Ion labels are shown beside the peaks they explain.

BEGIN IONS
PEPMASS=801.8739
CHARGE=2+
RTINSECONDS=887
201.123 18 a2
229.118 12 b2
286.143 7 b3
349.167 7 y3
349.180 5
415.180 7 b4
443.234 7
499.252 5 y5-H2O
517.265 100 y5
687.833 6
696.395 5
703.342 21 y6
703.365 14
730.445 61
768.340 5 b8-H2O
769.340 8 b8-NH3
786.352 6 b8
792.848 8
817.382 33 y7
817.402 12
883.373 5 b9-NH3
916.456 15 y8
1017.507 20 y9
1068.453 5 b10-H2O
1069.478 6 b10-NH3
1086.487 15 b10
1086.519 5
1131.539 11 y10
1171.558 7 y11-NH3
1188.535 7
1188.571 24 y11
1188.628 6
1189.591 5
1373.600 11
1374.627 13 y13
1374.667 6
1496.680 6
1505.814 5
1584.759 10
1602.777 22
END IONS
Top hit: DLGEGNTVNWPASDK, 0.99
Modifications: none
Elemental formula: C68H103N19O26
Calculated mass: 1601.7322 Da
Precursor error: +0.7 ppm
Cleavages seen: 10 of 14
Precursor neutral mass: 1601.733 Da
Residues the ladder does not order: D1-L2, P11-A12, S13-K15

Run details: Enzyme: trypsin. MS/MS acquired on Q Exactive HF.